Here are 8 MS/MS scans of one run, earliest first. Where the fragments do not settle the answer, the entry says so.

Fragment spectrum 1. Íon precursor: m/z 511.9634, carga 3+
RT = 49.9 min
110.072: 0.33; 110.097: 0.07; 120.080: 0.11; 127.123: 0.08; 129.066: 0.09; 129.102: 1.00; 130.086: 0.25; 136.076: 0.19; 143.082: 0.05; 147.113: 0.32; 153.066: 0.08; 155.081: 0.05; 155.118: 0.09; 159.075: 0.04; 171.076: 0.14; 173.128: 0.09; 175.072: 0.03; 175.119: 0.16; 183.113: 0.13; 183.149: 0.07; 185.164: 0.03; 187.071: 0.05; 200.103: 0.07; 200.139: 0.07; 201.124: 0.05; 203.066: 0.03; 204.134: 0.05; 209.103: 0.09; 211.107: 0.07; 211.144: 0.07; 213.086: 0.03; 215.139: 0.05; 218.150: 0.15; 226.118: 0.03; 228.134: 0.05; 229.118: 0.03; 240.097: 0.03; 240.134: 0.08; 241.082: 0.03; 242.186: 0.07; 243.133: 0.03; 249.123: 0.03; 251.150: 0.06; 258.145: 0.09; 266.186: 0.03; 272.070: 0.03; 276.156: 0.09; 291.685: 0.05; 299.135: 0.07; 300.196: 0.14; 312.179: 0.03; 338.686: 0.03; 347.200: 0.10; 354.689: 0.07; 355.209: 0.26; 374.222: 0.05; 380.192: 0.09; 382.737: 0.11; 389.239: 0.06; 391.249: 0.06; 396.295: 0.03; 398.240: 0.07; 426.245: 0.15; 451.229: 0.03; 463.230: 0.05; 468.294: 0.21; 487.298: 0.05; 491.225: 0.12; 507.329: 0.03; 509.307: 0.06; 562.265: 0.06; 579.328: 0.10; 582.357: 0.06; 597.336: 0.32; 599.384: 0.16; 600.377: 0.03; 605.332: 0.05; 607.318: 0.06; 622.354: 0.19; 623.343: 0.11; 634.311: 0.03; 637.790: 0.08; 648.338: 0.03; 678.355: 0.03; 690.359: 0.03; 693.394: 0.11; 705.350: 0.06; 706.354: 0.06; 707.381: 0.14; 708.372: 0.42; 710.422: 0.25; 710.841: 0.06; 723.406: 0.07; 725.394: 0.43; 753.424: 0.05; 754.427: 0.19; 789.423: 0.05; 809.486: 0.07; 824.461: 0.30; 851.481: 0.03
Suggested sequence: (+26.02)-KKLDAQVQELHAK - 85%
Annotation: 147.11 = y1 +K, 218.15 = y2 +A, 355.21 = y3 +H, 468.29 = y4 +L, 597.34 = y5 +E, 725.39 = y6 +Q, 824.46 = y7 +V, 155.12 = b1 +(+26.02)-K, 396.30 = b3 +KL, 582.36 = b5 +DA, 291.69 = b5(2+), 710.42 = b6 +Q, 809.49 = b7 +V, 129.10 = y1-18, 130.09 = y1-17, 200.14 = y2-18, 201.12 = y2-17, 579.33 = y5-18, 707.38 = y6-18, 708.37 = y6-17, 354.69 = y6-17(2+), 266.19 = b2-17, 693.39 = b6-17, 347.20 = b6-17(2+), 127.12 = a1, 159.08 = internal DA-28, 187.07 = internal DA, 200.10 = internal AQ, 209.10 = internal HA, 215.14 = internal EL-28, 228.13 = internal QV, 229.12 = internal LD, 242.19 = internal KL, 243.13 = internal EL, 251.15 = internal LH, 380.19 = internal ELH, 451.23 = internal ELHA, 110.07 = imm(H)

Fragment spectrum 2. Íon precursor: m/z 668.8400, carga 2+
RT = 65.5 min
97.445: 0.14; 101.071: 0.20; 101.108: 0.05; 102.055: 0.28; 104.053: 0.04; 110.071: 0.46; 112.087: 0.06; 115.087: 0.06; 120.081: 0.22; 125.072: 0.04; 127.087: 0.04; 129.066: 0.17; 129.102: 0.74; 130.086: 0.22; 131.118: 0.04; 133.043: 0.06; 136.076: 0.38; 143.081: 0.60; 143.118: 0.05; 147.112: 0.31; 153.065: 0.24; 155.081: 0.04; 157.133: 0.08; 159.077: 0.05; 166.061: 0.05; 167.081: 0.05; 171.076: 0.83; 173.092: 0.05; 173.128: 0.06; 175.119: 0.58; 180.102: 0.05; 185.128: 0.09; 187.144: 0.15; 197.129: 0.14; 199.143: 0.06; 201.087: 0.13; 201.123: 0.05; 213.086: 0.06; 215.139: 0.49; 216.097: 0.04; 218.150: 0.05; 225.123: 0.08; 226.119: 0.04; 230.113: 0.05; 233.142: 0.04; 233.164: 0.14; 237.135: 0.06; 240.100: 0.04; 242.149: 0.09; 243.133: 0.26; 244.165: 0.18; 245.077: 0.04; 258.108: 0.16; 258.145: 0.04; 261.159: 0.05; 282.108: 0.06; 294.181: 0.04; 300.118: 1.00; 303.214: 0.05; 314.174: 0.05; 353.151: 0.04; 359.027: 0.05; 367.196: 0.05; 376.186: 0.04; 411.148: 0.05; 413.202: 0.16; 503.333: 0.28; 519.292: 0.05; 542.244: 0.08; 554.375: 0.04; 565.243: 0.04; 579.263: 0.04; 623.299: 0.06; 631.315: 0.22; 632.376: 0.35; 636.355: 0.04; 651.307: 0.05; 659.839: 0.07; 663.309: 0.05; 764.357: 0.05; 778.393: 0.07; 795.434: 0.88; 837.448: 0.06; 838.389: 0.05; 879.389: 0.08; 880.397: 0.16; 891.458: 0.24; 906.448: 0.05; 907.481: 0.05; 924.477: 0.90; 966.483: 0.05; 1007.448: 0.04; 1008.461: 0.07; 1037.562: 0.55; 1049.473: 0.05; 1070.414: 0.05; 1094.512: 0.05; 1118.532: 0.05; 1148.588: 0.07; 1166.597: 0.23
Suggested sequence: (+42.01)-GAELEYESLKR - 75%
Annotation: 175.12 = y1 +R, 303.21 = y2 +K, 503.33 = y4 +SL, 632.38 = y5 +E, 795.43 = y6 +Y, 924.48 = y7 +E, 1037.56 = y8 +L, 1166.60 = y9 +E, 171.08 = b2 +(+42.01)-GA, 300.12 = b3 +E, 413.20 = b4 +L, 542.24 = b5 +E, 1148.59 = y9-18, 153.07 = b2-18, 282.11 = b3-18, 143.08 = a2, 659.84 = parent-18(2+), 173.09 = internal AE-28, 173.13 = internal SL-28, 201.09 = internal AE, 201.12 = internal SL, 215.14 = internal EL-28, 225.12 = internal EL-18, 243.13 = internal EL, 101.11 = imm(K), 102.06 = imm(E), 112.09 = imm(R-17), 136.08 = imm(Y)

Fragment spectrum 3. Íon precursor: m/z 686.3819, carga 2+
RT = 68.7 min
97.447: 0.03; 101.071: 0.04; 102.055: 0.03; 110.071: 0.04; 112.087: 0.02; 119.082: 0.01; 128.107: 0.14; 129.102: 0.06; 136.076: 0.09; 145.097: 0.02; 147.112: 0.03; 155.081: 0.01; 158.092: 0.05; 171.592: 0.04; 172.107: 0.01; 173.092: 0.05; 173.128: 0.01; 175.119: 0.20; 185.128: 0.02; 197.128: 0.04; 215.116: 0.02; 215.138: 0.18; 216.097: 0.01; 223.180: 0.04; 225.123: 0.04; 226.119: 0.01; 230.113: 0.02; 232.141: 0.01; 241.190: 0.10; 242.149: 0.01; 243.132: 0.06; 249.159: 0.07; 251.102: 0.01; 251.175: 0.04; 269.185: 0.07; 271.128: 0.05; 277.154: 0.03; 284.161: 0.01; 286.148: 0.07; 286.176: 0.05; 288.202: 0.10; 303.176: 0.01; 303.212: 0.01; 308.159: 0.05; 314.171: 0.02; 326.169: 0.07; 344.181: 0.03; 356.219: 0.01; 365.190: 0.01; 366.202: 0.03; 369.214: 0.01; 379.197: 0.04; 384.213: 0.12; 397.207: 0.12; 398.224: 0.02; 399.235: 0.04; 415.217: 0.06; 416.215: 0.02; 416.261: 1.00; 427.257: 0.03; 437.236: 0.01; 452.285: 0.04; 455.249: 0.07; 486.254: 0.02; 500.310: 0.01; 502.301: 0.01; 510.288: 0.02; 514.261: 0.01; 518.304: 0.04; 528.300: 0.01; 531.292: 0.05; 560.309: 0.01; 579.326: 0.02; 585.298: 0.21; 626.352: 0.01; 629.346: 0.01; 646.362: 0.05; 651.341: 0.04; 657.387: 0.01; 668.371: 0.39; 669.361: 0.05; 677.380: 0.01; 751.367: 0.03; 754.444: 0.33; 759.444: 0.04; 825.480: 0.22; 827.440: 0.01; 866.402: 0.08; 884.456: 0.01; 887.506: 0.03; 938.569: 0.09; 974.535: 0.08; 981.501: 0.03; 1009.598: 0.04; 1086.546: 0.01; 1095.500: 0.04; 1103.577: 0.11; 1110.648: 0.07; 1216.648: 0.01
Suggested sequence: (+42.01)-LLESQLQSQKR - 85%
Annotation: 175.12 = y1 +R, 303.21 = y2 +K, 518.30 = y4 +SQ, 646.36 = y5 +Q, 759.44 = y6 +L, 887.51 = y7 +Q, 974.54 = y8 +S, 1103.58 = y9 +E, 269.19 = b2 +(+42.01)-LL, 398.22 = b3 +E, 158.09 = y1-17, 1086.55 = y9-17, 251.18 = b2-18, 128.11 = a1, 241.19 = a2, 677.38 = parent-18(2+), 101.07 = imm(Q), 102.06 = imm(E), 112.09 = imm(R-17)

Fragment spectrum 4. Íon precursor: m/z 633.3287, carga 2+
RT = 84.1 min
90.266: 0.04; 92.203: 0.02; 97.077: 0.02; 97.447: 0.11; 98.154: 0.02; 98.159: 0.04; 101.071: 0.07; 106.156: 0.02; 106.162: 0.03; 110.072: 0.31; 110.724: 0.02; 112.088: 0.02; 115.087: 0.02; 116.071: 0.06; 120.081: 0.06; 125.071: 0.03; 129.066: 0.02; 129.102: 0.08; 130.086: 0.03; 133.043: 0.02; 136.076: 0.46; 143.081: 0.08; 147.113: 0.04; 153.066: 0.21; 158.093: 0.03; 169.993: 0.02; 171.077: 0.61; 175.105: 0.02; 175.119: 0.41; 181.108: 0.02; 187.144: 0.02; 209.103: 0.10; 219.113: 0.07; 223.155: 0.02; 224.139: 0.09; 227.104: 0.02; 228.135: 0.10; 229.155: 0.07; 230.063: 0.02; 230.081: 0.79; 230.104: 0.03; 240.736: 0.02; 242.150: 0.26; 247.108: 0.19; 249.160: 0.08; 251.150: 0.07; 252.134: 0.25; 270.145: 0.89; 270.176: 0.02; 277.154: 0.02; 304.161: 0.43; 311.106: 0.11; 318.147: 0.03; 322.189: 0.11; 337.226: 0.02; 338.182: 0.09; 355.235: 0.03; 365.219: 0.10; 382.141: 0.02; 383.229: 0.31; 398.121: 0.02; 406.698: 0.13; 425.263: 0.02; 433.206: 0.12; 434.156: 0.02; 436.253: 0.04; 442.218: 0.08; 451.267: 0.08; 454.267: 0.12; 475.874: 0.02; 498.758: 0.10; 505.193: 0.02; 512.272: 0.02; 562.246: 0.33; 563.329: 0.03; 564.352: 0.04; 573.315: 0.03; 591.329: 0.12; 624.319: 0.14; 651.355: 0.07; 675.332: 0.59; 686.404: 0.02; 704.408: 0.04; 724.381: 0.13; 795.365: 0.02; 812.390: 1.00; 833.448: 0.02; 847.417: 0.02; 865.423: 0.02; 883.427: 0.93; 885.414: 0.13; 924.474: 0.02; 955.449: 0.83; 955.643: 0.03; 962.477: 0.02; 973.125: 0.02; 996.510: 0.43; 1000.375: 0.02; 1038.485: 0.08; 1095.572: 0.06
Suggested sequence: (+42.01)-AGVLAHLEEER - 85%
Annotation: 175.12 = y1 +R, 304.16 = y2 +E, 433.21 = y3 +E, 562.25 = y4 +E, 675.33 = y5 +L, 812.39 = y6 +H, 406.70 = y6(2+), 883.43 = y7 +A, 442.22 = y7(2+), 996.51 = y8 +L, 498.76 = y8(2+), 1095.57 = y9 +V, 171.08 = b2 +(+42.01)-AG, 270.15 = b3 +V, 383.23 = b4 +L, 454.27 = b5 +A, 591.33 = b6 +H, 704.41 = b7 +L, 833.45 = b8 +E, 158.09 = y1-17, 795.37 = y6-17, 865.42 = y7-18, 153.07 = b2-18, 252.13 = b3-18, 365.22 = b4-18, 436.25 = b5-18, 573.32 = b6-18, 686.40 = b7-18, 143.08 = a2, 242.15 = a3, 355.24 = a4, 563.33 = a6, 624.32 = parent-18(2+), 181.11 = internal AH-28, 209.10 = internal AH, 223.16 = internal HL-28, 251.15 = internal HL, 322.19 = internal LAH, 110.07 = imm(H), 112.09 = imm(R-17)

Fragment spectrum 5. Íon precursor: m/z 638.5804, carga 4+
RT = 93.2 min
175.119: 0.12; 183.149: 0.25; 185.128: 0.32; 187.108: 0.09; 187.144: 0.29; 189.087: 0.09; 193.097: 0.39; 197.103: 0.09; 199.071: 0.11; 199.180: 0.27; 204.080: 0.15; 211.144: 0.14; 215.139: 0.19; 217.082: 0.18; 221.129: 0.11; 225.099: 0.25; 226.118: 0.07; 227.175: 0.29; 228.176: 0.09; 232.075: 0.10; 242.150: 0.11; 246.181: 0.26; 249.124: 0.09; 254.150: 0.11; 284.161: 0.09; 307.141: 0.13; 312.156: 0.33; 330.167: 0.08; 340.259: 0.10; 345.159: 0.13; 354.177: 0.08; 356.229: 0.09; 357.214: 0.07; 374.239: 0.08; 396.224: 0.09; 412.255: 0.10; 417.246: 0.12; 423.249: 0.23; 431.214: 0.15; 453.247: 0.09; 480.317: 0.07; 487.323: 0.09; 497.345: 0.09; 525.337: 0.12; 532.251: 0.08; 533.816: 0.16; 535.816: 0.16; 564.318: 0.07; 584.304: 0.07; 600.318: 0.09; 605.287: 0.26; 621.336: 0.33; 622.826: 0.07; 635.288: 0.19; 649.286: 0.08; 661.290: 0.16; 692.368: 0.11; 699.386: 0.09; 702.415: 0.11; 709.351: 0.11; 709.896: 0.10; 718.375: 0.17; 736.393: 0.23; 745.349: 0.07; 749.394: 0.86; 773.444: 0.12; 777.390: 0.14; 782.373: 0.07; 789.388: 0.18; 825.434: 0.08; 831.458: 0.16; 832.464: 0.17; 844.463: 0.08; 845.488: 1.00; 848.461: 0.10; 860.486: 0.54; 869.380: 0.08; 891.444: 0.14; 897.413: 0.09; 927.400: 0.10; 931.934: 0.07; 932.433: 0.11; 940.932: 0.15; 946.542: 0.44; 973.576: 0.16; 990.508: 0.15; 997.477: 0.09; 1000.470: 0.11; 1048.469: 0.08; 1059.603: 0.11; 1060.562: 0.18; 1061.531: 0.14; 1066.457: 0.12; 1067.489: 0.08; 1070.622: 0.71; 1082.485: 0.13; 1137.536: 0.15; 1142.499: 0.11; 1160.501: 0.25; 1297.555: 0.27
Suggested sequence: ALC(+57.02)AEADRLQQSHPLSASQIQVK with an M+1 precursor - 70%; else ALC(+57.02)AEADRLQQ(+0.98)SHPLSASQIQVK - 5%; else ALC(+57.02)AEADR(+0.98)LQQSHPLSASQIQVK - 5%; else ALC(+57.02)AEADRLQ(+0.98)QSHPLSASQIQVK - 5%
Annotation (first sequence): 246.18 = y2 +VK, 374.24 = y3 +Q, 487.32 = y4 +I, 702.42 = y6 +SQ, 773.44 = y7 +A, 860.49 = y8 +S, 973.58 = y9 +L, 1070.62 = y10 +P, 535.82 = y10(2+), 832.46 = y15(2+), 185.13 = b2 +AL, 345.16 = b3 +C(+57.02), 789.39 = b14(2+), 356.23 = y3-18, 357.21 = y3-17

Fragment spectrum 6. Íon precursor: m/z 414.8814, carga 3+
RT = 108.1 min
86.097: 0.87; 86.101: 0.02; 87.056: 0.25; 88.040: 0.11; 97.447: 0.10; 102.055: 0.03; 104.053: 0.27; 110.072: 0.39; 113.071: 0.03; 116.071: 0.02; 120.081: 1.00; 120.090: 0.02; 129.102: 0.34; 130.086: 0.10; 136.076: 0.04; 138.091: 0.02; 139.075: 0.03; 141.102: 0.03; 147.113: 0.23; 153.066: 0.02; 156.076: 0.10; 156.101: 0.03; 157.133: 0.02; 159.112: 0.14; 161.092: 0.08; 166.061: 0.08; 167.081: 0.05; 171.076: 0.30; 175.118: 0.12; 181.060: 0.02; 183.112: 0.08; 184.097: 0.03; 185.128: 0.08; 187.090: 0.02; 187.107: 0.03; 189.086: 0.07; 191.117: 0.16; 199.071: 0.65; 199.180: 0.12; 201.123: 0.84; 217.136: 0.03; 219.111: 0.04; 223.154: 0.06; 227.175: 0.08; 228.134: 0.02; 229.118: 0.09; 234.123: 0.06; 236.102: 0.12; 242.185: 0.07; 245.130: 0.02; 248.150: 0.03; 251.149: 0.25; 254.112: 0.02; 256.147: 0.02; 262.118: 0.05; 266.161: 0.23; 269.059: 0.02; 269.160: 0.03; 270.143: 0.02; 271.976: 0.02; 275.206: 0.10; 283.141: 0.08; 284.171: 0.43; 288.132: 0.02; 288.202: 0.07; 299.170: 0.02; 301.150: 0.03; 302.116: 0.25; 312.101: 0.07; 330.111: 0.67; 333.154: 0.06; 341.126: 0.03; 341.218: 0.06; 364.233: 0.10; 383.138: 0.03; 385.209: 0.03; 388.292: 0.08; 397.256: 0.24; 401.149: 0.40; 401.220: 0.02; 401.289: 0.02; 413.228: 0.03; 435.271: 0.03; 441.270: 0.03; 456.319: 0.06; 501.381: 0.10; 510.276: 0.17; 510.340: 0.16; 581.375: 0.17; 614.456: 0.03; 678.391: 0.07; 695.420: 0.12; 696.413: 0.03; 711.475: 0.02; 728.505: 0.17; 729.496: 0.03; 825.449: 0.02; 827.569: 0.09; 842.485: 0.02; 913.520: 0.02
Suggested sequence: (+26.02)-DGMAFNALIHK - 85%
Annotation: 147.11 = y1 +K, 284.17 = y2 +H, 397.26 = y3 +I, 510.34 = y4 +L, 581.38 = y5 +A, 695.42 = y6 +N, 842.49 = y7 +F, 913.52 = y8 +A, 199.07 = b2 +(+26.02)-DG, 330.11 = b3 +M, 401.15 = b4 +A, 129.10 = y1-18, 130.09 = y1-17, 266.16 = y2-18, 678.39 = y6-17, 181.06 = b2-18, 312.10 = b3-18, 383.14 = b4-18, 171.08 = a2, 302.12 = a3, 157.13 = internal AL-28, 185.13 = internal AL, 191.12 = internal AF-28, 199.18 = internal LI-28, 219.11 = internal AF, 223.15 = internal IH-28, 227.18 = internal LI, 234.12 = internal FN-28, 251.15 = internal IH, 262.12 = internal FN, 299.17 = internal NAL, 333.15 = internal AFN, 364.23 = internal LIH, 435.27 = internal ALIH, 86.10 = imm(L/I), 87.06 = imm(N), 88.04 = imm(D), 104.05 = imm(M), 110.07 = imm(H), 120.08 = imm(F)

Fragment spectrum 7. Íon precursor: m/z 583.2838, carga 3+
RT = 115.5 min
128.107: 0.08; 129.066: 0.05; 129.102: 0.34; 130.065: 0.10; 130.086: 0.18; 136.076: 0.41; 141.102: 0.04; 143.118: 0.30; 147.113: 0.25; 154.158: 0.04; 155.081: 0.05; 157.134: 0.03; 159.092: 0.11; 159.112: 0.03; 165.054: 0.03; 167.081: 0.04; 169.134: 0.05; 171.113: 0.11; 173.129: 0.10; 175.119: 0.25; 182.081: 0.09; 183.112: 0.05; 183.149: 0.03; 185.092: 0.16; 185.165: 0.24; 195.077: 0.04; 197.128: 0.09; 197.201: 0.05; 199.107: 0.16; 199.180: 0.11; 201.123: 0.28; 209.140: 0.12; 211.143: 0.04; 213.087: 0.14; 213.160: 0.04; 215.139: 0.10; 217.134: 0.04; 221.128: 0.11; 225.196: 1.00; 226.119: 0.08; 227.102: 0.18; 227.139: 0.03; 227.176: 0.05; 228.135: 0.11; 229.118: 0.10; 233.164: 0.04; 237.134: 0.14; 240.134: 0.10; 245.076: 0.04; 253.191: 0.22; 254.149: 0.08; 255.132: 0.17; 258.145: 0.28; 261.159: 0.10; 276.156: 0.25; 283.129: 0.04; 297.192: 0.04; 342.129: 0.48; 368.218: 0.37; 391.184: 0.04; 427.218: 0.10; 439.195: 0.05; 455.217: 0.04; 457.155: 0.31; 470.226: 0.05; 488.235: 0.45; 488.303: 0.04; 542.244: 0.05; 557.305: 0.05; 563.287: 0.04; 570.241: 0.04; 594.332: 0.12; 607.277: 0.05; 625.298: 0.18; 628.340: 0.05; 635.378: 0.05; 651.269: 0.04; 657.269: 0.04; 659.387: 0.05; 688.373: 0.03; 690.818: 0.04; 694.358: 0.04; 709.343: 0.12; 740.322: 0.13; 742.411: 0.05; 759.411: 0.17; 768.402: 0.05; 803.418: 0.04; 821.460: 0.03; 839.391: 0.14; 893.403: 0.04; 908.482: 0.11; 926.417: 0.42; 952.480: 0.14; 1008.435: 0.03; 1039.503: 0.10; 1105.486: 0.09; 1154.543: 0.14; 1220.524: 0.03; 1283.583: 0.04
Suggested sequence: (+26.02)-LLDPEDISVDHPDEK - 90%
Annotation: 147.11 = y1 +K, 276.16 = y2 +E, 391.18 = y3 +D, 488.24 = y4 +P, 625.30 = y5 +H, 740.32 = y6 +D, 839.39 = y7 +V, 926.42 = y8 +S, 1039.50 = y9 +I, 1154.54 = y10 +D, 1283.58 = y11 +E, 690.82 = y12(2+) +P, 253.19 = b2 +(+26.02)-LL, 368.22 = b3 +D, 709.34 = b6 +PED, 129.10 = y1-18, 130.09 = y1-17, 258.15 = y2-18, 470.23 = y4-18, 607.28 = y5-18, 225.20 = a2, 342.13 = internal DPE, 439.20 = internal SVDH, 455.22 = internal LDPE, 457.16 = internal DPED, 542.24 = internal PEDIS

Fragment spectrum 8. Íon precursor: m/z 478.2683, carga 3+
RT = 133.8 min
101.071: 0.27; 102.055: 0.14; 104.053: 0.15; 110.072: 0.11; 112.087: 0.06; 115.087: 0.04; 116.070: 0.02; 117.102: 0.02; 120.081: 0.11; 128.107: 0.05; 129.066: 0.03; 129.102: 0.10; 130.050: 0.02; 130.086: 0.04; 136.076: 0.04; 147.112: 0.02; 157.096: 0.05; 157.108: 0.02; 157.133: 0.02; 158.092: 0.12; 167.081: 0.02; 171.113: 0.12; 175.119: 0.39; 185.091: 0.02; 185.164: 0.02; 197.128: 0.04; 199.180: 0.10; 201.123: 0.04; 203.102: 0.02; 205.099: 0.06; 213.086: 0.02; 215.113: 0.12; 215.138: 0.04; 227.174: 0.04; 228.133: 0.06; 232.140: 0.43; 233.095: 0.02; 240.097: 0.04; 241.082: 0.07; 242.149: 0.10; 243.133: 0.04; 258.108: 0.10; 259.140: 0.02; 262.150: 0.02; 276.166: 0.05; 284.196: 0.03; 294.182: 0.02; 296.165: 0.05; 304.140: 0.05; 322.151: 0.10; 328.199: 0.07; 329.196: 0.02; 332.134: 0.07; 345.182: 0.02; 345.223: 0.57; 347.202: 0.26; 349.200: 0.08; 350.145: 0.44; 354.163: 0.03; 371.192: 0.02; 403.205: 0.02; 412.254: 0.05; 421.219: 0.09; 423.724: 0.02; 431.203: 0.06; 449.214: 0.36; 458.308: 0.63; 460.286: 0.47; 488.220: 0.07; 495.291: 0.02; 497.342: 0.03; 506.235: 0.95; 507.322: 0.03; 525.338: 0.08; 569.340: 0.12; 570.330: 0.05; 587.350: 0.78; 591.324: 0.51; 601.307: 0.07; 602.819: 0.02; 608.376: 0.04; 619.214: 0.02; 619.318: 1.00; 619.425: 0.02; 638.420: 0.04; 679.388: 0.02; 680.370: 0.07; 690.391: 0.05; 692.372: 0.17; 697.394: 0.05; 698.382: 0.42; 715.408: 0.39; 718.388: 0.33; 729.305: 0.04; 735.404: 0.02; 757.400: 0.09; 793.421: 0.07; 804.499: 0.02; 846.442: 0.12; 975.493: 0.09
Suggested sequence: (+26.02)-EGHVGLVQELLGR - 90%
Annotation: 175.12 = y1 +R, 232.14 = y2 +G, 345.22 = y3 +L, 458.31 = y4 +L, 587.35 = y5 +E, 294.18 = y5(2+), 715.41 = y6 +Q, 213.09 = b2 +(+26.02)-EG, 350.15 = b3 +H, 449.21 = b4 +V, 506.24 = b5 +G, 619.32 = b6 +L, 718.39 = b7 +V, 846.44 = b8 +Q, 423.72 = b8(2+), 975.49 = b9 +E, 157.11 = y1-18, 158.09 = y1-17, 215.11 = y2-17, 328.20 = y3-17, 569.34 = y5-18, 697.39 = y6-18, 698.38 = y6-17, 349.20 = y6-18(2+), 332.13 = b3-18, 431.20 = b4-18, 488.22 = b5-18, 601.31 = b6-18, 185.09 = a2, 322.15 = a3, 421.22 = a4, 591.32 = a6, 690.39 = a7, 129.10 = internal VG-28, 157.10 = internal VG, 171.11 = internal GL, 199.18 = internal LL-28, 215.14 = internal EL-28, 227.17 = internal LL, 228.13 = internal VQ, 240.10 = internal QE-18, 243.13 = internal EL, 258.11 = internal QE, 284.20 = internal LLG, 371.19 = internal QEL, 101.07 = imm(Q), 102.06 = imm(E), 110.07 = imm(H), 112.09 = imm(R-17)

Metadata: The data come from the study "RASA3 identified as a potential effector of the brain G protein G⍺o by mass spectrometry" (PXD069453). Source organism: Mus musculus. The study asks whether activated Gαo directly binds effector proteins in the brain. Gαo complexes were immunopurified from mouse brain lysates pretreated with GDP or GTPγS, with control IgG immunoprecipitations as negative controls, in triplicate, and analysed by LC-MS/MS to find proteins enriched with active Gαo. Sample details: material: whole brain lysate immunoprecipitate; treatment: anti-Gαo IP, GDP; dose: 100 µM nucleotide; extract: gel plug in-gel tryptic digest. enzyme=trypsin. Fragmentation: HCD; instrument: Q Exactive Plus.